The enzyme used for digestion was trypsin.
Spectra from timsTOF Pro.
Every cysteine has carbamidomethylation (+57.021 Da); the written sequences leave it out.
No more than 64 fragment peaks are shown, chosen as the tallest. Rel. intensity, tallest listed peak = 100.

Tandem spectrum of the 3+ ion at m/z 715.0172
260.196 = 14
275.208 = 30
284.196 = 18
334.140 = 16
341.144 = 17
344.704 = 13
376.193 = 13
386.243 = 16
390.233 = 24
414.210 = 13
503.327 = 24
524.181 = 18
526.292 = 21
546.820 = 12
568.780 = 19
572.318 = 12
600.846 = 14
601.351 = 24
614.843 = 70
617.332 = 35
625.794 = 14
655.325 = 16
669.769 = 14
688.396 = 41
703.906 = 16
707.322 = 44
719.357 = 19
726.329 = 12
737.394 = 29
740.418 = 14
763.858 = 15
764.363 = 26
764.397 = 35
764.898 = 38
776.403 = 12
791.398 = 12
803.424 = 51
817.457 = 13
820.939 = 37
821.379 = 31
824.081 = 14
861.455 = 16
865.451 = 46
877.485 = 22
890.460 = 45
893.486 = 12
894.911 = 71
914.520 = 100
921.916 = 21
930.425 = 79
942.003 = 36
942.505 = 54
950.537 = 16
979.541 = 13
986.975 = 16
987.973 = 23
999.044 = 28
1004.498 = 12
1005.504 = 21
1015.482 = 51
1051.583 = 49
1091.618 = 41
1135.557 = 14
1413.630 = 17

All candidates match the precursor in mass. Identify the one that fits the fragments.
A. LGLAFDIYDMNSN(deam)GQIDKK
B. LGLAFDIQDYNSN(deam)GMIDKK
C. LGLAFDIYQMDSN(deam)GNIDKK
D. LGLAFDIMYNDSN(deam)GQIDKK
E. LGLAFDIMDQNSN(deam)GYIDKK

Choice A, LGLAFDIYDMNSN(deam)GQIDKK. Matched b and y ions: 21 for A, 13 for B, 15 for C, 19 for D and 14 for E.

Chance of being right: 99%
Ions assigned: [(275.208, "y(2)"), (390.233, "y(3)"), (503.327, "y(4)"), (688.396, "y(6)"), (344.704, "y(6)^2"), (803.424, "y(7)"), (890.460, "y(8)"), (1004.498, "y(9)"), (1135.557, "y(10)"), (625.794, "y(11)^2"), (1413.630, "y(12)"), (707.322, "y(12)^2"), (763.858, "y(13)^2"), (821.379, "y(14)^2"), (894.911, "y(15)^2"), (930.425, "y(16)^2"), (986.975, "y(17)^2"), (1015.482, "y(18)^2"), (284.196, "b(3)"), (617.332, "b(6)"), (893.486, "b(8)"), (921.916, "y(16)-17^2"), (334.140, "AFD internal"), (524.181, "YDMN internal"), (764.363, "y(13)^2 isotope")]